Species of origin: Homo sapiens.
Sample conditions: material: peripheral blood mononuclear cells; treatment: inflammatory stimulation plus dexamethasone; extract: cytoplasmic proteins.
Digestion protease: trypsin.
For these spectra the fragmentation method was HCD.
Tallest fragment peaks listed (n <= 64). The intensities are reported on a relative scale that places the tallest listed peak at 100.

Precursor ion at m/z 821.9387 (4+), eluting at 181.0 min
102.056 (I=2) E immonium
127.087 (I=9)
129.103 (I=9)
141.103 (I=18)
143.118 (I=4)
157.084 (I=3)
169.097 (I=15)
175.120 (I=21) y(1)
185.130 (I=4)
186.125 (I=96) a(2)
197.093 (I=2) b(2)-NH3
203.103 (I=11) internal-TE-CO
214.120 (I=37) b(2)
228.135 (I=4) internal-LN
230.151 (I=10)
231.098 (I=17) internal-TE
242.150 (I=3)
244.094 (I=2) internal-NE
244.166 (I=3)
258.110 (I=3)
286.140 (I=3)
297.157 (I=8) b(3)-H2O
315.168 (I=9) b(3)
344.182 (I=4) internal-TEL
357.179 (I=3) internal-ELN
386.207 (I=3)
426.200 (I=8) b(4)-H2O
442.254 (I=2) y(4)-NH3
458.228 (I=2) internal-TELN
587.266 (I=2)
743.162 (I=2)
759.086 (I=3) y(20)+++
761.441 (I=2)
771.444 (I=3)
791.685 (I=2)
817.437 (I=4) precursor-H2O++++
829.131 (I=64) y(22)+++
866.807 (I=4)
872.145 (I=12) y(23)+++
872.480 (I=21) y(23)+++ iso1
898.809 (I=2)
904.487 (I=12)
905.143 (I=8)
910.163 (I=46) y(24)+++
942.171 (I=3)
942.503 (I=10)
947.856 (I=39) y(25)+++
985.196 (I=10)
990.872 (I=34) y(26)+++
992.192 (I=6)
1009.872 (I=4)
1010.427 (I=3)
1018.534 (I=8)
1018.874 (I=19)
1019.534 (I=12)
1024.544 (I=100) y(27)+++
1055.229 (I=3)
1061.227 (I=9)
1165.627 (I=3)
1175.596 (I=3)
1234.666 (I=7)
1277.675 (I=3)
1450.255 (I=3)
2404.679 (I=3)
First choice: NVTELNEPLSNEERNLLSVAYKNVVGARR [fairly confident]
PTMs: none; Calculated mass: 3283.7273 Da; Cleavages seen: 8 of 28; From protein: 14-3-3 protein gamma (YWHAG, P61981); Order taken from the database: N1-V2, P8-L9, S10-R28